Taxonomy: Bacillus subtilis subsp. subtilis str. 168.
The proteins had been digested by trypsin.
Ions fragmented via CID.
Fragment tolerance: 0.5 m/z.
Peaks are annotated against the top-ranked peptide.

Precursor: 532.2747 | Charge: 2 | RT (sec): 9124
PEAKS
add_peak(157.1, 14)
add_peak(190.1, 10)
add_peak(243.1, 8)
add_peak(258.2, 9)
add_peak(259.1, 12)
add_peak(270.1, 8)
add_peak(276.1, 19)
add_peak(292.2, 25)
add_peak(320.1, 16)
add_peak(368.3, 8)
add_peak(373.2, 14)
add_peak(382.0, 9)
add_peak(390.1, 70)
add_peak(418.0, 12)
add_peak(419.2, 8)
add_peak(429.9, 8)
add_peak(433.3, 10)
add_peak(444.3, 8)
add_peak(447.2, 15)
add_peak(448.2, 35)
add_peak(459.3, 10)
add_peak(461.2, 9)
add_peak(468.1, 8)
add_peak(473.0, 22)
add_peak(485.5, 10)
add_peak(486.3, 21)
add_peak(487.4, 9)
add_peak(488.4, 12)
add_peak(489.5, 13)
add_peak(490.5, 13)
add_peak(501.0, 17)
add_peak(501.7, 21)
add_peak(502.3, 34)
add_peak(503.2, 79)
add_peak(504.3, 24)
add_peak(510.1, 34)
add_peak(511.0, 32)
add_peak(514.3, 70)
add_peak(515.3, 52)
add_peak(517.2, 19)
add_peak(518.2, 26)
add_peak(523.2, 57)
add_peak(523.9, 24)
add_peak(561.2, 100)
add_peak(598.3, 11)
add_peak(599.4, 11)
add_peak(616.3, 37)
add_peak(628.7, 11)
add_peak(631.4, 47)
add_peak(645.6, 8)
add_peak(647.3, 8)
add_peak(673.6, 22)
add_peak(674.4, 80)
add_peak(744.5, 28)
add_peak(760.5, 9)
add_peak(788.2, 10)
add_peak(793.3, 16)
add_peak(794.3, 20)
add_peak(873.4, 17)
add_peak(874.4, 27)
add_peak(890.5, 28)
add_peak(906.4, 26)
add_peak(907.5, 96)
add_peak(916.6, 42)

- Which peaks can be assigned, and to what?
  {"157.1": "b1", "243.1": "y4-H2O(2+)", "259.1": "y2-NH3", "276.1": "y2", "292.2": "a2", "320.1": "b2", "390.1": "y3", "448.2": "b3", "503.2": "y4", "504.3": "y4+i", "523.2": "p-H2O(2+)", "561.2": "b4", "598.3": "y5-H2O", "616.3": "y5", "674.4": "b5", "744.5": "y6", "907.5": "y7", "916.6": "b7"}

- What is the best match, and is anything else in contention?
  1) (+43.01)-IYQLLNQE, 90%

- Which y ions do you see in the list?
  y2, y3, y4, y5, y6 and y7.

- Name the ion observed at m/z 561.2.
  The peak at m/z 561.2 comes from b4, that is, the first 4 residues (IYQL), charge 1+.

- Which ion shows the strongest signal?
  m/z 561.2, ion b4, the first 4 residues (IYQL), charge 1+.